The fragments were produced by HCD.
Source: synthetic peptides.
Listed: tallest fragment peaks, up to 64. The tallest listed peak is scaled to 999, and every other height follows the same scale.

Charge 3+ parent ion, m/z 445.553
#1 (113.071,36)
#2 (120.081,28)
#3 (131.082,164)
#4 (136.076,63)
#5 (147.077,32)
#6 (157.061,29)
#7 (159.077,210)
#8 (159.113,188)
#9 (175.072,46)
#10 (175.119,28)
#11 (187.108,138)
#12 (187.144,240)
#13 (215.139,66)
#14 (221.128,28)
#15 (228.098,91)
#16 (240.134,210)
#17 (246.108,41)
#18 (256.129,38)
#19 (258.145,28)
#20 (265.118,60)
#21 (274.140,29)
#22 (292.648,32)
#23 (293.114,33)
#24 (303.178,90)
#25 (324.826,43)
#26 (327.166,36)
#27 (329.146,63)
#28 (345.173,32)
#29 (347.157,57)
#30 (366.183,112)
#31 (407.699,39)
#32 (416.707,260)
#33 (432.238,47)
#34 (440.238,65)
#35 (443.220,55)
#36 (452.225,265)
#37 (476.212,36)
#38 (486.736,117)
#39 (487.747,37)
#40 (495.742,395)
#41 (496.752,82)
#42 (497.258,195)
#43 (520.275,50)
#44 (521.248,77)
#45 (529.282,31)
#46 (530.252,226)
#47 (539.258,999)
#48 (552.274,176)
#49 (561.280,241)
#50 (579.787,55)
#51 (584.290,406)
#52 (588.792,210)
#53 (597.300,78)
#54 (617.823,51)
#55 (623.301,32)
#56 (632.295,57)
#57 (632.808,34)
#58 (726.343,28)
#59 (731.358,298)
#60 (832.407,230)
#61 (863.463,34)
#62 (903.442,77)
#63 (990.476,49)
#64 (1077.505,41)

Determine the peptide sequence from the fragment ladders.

Precursor neutral mass is 1333.637 Da (m/z 445.553, charge state 3+).

From a start of water plus a proton (19.018), the y ions read from the C-terminal end:
y1 175.119: +156.101 = R
y(n) 303.178: +128.059 = possibly Q, or A + G (order not shown)
y(n) 440.238: +137.060 = H
y(n) 497.258: +57.020 = G
y(n) 584.290: +87.032 = S
y(n) 731.358: +147.068 = F
y(n) 832.407: +101.049 = T
y(n) 903.442: +71.035 = A
y(n) 990.476: +87.034 = S
y(n) 1077.505: +87.029 = S
MH+ exceeds the last y ion by 257.14, corresponding to possibly E + K, or R + T (order not shown)

b ladder as read from the N-terminus, with a proton (1.007) as the base:
b2 159.077: +158.070 = possibly A + S, or G + T (order not shown)
b3 258.145: +99.068 = V
b4 345.173: +87.028 = S

That gives [158.070]VSSATFSGH[128.059]R; these steps do not settle the rest.

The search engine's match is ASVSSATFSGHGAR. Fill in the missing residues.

158.070: AS, 158.069 by calculation
128.059: GA, 128.059 by calculation
Its calculated mass is 1333.637 Da, and the precursor gives 1333.637.

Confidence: very strong
Matched peaks:
| m/z | ion |
|---|---|
| 120.08 | immonium F |
| 131.08 | a2 |
| 147.08 | int. SS-28 |
| 157.06 | int. SS-18 |
| 159.08 | b2 |
| 159.11 | int. SV-28 |
| 175.07 | int. SS |
| 175.12 | y1 |
| 187.11 | int. SV |
| 228.10 | int. SSA-18 |
| 240.13 | b3-18 |
| 246.11 | int. SSA |
| 256.13 | int. SVS-18 |
| 258.15 | b3 |
| 274.14 | int. SVS |
| 292.65 | y6^2 |
| 303.18 | y3 |
| 327.17 | b4-18 |
| 345.17 | b4 |
| 347.16 | int. SSAT |
| 366.18 | y7^2 |
| 407.70 | y8-18^2 |
| 416.71 | y8^2 |
| 440.24 | y4 |
| 443.22 | y9-18^2 |
| 452.23 | y9^2 |
| 486.74 | y10-18^2 |
| 495.74 | y10^2 |
| 497.26 | y5 |
| 530.25 | y11-18^2 |
| 539.26 | y11^2 |
| 579.79 | y12-18^2 |
| 584.29 | y6 |
| 588.79 | y12^2 |
| 623.30 | y13-18^2 |
| 731.36 | y7 |
| 832.41 | y8 |
| 903.44 | y9 |
| 990.48 | y10 |
| 1077.51 | y11 |